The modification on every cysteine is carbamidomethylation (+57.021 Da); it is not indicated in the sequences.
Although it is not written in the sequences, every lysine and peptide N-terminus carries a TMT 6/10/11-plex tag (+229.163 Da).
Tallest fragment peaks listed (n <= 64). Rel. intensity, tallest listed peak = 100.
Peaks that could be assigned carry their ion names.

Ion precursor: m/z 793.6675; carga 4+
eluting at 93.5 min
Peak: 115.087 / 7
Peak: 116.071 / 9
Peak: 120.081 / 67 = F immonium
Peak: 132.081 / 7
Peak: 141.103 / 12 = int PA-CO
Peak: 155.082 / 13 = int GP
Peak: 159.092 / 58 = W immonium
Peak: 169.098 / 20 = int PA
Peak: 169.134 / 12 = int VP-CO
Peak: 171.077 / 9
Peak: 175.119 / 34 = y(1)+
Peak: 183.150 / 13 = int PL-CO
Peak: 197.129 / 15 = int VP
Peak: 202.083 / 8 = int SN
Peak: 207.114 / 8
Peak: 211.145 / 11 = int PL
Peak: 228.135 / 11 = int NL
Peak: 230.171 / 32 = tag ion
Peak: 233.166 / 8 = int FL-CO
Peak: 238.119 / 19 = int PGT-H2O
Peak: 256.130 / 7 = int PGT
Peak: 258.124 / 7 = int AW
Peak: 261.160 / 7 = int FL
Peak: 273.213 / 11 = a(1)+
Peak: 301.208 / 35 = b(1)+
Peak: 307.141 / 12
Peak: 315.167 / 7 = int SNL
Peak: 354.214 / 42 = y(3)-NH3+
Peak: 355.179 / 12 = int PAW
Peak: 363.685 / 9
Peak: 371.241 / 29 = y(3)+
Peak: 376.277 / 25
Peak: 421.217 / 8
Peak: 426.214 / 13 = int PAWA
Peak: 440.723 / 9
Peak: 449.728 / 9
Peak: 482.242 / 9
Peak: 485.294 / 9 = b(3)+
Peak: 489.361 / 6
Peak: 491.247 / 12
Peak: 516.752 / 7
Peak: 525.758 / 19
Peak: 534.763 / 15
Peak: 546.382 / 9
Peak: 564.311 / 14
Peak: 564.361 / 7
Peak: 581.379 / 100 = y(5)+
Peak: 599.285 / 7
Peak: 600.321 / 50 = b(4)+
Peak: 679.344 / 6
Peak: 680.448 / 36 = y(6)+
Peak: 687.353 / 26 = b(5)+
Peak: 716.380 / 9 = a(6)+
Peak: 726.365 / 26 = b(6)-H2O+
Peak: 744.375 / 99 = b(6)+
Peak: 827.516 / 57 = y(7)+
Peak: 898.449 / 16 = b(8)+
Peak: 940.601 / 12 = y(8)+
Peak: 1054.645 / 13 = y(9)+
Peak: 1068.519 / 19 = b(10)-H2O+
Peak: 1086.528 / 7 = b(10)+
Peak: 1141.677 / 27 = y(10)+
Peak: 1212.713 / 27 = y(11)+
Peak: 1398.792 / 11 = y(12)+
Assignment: APSDSGPGTSFLGSDPAWASNLFVPLPVR
Reliability: high, 99%
PTMs: only the fixed ones
Monoisotopic mass: 3170.6240 Da
Intensity explained: 82%
Backbone bonds with an ion: 17 of 28
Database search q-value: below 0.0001
Protein: Phytanoyl-CoA dioxygenase domain-containing protein 1 (Phyhd1, Q9DB26)
Protein positions: 205-233
Observed mass: 3170.641 Da

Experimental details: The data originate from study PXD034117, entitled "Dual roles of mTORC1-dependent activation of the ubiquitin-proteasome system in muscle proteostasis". The sample comes from Mus musculus. Sample conditions: material: skeletal muscle. Proteins were cut into peptides with trypsin. What were the spectra measured on? Q Exactive HF.